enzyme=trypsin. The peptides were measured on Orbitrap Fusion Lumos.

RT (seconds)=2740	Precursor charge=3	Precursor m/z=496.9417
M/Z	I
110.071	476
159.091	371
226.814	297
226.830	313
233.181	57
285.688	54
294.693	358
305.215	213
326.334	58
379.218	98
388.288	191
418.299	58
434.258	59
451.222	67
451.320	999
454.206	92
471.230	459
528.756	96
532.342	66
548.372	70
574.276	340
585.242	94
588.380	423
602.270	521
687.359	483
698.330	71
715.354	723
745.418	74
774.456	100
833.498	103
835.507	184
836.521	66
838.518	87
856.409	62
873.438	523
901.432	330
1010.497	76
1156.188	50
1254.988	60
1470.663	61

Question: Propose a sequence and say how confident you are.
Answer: RAENMLWHK(+304.21) (98%)

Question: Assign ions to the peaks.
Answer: 451.320 y1, 715.354 b6, 873.438 a7, 602.270 b5, 687.359 a6, 110.071 imm H, 471.230 b4, 588.380 y2, 159.091 imm W, 294.693 y2 2+, 574.276 a5, 901.432 b7, 305.215 intact tag, 774.456 y3, 379.218 y3-NH3 2+, 585.242 b5-NH3, 454.206 b4-NH3, 698.330 b6-NH3, 451.222 b7 2+

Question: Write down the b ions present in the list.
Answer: b4, b5, b6 and b7.

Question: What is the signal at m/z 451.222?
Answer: That's b7 2+ at m/z 451.222, in other words the first 7 residues (RAENMLW), charge 2+.